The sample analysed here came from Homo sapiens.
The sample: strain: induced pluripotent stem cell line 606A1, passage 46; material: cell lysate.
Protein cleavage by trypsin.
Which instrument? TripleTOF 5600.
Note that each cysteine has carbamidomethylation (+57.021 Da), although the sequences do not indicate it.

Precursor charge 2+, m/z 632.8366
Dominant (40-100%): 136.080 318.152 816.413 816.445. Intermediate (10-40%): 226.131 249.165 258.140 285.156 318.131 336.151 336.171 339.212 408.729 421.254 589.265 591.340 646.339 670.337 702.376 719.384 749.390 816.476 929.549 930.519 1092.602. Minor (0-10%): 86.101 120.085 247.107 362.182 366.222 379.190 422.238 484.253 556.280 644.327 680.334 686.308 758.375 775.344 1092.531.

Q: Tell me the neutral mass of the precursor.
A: Neutral mass = 2 × (m/z − 1.00728) = 1263.659 Da.

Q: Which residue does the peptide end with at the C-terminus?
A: It is lysine (K).

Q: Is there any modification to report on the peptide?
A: No modification to report.

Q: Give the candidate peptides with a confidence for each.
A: ATYLPQLTTEK, firm

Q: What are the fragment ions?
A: b3-H2O+ = 318.15 | b3+ = 336.15 | y7++ = 408.73 | y5+ = 591.34 | y6-NH3+ = 702.38 | y6+ = 719.38 | y7+ = 816.45 | y8+ = 929.55 | y9+ = 1092.60

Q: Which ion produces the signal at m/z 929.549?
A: The signal at m/z 929.549 is annotated y8+: the last 8 residues (LPQLTTEK), charge 1+.

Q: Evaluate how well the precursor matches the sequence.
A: Expected m/z 632.8428; deviation -9.8 ppm.